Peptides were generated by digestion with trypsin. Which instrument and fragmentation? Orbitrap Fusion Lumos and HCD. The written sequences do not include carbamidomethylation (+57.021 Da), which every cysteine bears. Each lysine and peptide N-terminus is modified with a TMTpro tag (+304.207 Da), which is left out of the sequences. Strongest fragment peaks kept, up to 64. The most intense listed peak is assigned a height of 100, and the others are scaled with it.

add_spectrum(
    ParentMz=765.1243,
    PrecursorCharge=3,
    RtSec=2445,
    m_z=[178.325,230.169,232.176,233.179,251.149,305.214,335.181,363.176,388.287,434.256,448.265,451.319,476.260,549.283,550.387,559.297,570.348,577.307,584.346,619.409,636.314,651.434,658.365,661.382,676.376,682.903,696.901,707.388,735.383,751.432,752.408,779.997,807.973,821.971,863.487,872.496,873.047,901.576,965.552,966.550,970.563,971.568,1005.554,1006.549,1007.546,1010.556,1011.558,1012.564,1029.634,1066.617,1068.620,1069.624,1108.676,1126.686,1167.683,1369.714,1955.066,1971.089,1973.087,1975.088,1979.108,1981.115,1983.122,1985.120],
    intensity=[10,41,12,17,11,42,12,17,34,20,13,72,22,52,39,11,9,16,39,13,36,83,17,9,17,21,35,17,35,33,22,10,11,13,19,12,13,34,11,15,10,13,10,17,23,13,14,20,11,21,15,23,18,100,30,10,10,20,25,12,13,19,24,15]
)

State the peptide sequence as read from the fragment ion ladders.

Charge 3+ and m/z 765.1243 put the neutral mass of the precursor at 2292.351 Da.

Start at 19.018 (water plus a proton) and follow the y series from the C-terminus:
y1 451.319: +432.301 = K(+304.21)
y2 550.387: +99.068 = V
y3 651.434: +101.047 = T
y5 901.576: +250.142 = a gap that fits H + L/I (order open)
y(n) 1029.634: +128.058 = a gap that fits Q, or A + G (order open)
y(n) 1126.686: +97.052 = P
From the final y ion to the full peptide (MH+): 1166.67 = an unresolved gap

b ladder as read from the N-terminus, with a proton (1.007) as the base:
b1 434.256: +433.249 = E with the terminal +304.21
b2 549.283: +115.027 = D
b3 636.314: +87.031 = S
b4 735.383: +99.069 = V
b5 1167.683: +432.300 = K(+304.21)

Partial sequence: EDSVKP[128.058 Da][250.142 Da]TVK.

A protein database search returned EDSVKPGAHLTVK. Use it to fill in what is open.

The gap of 128.058 is GA, calculated 128.059.
The gap of 250.142 is HL, calculated 250.143.
Whole peptide: calculated 2292.362 Da, measured 2292.351.

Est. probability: 99%
Labelled peaks: y1+ = 451.319, y2+ = 550.387, y3+ = 651.434, y5+ = 901.576, y7+ = 1029.634, y8+ = 1126.686, y9++ = 779.997, y11++ = 873.047, b1+ = 434.256, b2+ = 549.283, b3+ = 636.314, b4+ = 735.383, b5+ = 1167.683, b5++ = 584.346, b7++ = 661.382, b8++ = 696.901, b10++ = 821.971, b11++ = 872.496, y8-H2O+ = 1108.676, b11-H2O++ = 863.487, a4+ = 707.388, int. HL = 251.149, int. PGAH = 363.176, int. PGAHL = 476.260, int. PGAHLT = 577.307, int. SVK = 619.409, whole tag = 305.214